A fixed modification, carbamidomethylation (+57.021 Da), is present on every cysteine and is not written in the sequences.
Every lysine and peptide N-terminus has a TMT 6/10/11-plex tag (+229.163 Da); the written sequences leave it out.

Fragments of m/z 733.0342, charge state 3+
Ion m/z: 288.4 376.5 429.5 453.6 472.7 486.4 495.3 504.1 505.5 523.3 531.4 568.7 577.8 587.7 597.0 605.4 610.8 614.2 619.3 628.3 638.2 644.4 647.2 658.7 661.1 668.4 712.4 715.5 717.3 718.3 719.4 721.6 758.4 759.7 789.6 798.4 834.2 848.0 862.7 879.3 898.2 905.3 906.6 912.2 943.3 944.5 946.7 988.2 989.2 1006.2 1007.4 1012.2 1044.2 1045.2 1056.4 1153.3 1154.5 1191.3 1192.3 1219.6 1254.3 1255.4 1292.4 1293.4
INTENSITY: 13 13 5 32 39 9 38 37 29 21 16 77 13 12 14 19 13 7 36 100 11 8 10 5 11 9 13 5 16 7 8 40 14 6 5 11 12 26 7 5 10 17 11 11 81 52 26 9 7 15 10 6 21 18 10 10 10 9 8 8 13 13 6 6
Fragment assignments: [(717.3, "y6"), (943.3, "y8"), (472.7, "y8^2+"), (1044.2, "y9"), (523.3, "y9^2+"), (1191.3, "y10"), (1292.4, "y11"), (647.2, "y11^2+"), (644.4, "b4"), (758.4, "b5"), (905.3, "b6"), (1006.2, "b7"), (1153.3, "b8"), (577.8, "b8^2+"), (1254.3, "b9"), (834.2, "b12^2+"), (862.7, "b13^2+"), (898.2, "b14^2+"), (1012.2, "b16^2+"), (718.3, "y6 M+1"), (944.5, "y8 M+1"), (1007.4, "b7 M+1"), (1045.2, "y9 M+1"), (1192.3, "y10 M+1"), (1293.4, "y11 M+1")]
Rank 1: QASQNFTFTPEWGADLR
Estimated confidence: 0.99
Formula: C96[13C]4H146N25[15N]O30
Theoretical neutral mass: 2196.0803 Da
Matched intensity: 37%
Organism: Homo sapiens
Measured neutral mass: 2196.081 Da
Order taken from the database: Q1-Q4, P10-E11, D15-L16

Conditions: Derived from Homo sapiens. Sample conditions: run type: fraction series; material: hiPSC-derived pancreatic endocrine cells and adult pancreatic islets (mixed in TMT pool); extract: basic pH reversed-phase peptide fraction. The protease used was trypsin. Mass spectrometer: Orbitrap Fusion. Fragmentation method: CID. Low-resolution MS/MS; allow 0.5 m/z on fragment masses.